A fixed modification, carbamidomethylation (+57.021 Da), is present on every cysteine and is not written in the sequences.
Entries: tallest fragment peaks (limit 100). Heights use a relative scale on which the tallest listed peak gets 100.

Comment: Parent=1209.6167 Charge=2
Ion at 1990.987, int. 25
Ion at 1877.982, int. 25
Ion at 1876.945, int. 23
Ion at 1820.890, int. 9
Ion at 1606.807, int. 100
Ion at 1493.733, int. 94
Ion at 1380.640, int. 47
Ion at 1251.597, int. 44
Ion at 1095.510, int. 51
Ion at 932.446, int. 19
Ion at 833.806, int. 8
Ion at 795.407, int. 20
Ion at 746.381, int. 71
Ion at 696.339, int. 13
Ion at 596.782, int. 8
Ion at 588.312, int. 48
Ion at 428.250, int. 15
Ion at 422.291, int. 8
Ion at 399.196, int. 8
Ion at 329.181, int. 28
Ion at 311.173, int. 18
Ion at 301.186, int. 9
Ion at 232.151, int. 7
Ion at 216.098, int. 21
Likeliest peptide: NTLVNGGGVILEGVYADGTPNTTR
Match confidence: secure
Elemental formula: C103H168N30O37
Precursor error: +0.1 ppm
Share of listed intensity explained: 90%
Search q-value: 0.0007
Taxon: Flavobacterium johnsoniae
Measured neutral mass: 2417.219 Da
Residues whose order the peaks leave open: N1-T2, G6-V9, G13-V14, A16-D17, G18-T19, P20-R24
Annotation:
ion	m/z
b(2)	216.098
a(3)	301.186
b(3)-H2O	311.173
b(3)	329.181
b(4)	428.250
y(5)	588.312
b(8)-NH3	696.339
y(7)	746.381
b(9)-NH3	795.407
y(9)	932.446
y(10)	1095.510
y(12)	1251.597
y(13)	1380.640
y(14)	1493.733
y(15)	1606.807
y(19)	1876.945
y(20)	1990.987

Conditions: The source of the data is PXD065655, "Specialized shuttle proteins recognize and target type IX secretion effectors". Material from Flavobacterium johnsoniae was analysed. Sample conditions: strain: CJ1827 (streptomycin-resistant derivative of ATCC 17061); material: cell lysate; medium: Casitone Yeast Extract (CYE); extract: anti-GFP co-immunoprecipitation after DSSO cross-linking. Cleaved with trypsin. Spectra were acquired on Q Exactive Plus. Where isotope peaks gave a fragment's charge, it was converted to its singly charged m/z.